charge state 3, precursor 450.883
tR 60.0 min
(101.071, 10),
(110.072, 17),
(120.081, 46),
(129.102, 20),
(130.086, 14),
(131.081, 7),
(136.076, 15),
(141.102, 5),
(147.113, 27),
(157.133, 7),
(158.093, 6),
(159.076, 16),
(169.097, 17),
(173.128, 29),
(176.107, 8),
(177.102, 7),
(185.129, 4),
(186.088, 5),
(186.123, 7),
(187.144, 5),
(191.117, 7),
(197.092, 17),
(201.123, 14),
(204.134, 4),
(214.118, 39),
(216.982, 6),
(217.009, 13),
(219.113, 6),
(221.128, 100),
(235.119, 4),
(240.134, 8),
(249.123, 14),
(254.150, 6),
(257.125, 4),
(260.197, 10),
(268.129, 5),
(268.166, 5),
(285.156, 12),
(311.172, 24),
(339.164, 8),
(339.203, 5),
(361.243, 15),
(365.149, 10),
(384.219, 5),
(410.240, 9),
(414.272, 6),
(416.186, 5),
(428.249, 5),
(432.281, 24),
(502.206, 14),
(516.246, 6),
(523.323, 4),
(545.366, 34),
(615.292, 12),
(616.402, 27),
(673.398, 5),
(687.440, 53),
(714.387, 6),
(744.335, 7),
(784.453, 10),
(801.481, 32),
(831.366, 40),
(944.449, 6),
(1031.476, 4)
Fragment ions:
147.11: y1 +K
365.15: y3 +CD
502.21: y4 +H
615.29: y5 +L
744.34: y6 +E
831.37: y7 +S
416.19: y7++
944.45: y8 +L
1031.48: y9 +S
516.25: y9++
249.12: b2 +TF
129.10: y1-H2O
130.09: y1-NH3
221.13: a2
110.07: imm H
120.08: imm F
Best candidate: TFASLSELHCDK
Estimated confidence: 99%
Chemical formula: C58H91N15O20S; Monoisotopic mass: 1349.6286 Da; Matched intensity: 37%; Bonds covered: 9 of 11; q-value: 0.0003; Specificity: one end was not made by the enzyme

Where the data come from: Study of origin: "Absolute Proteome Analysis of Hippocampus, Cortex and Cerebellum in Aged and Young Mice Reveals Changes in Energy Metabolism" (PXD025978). Organism(s): Mus musculus. Conditions of this sample: strain: C57BL/10J; extract: SDS lysate, MED FASP LysC and trypsin digest. For digestion, trypsin was used. The instrument was Q Exactive HF, and the fragmentation method was HCD.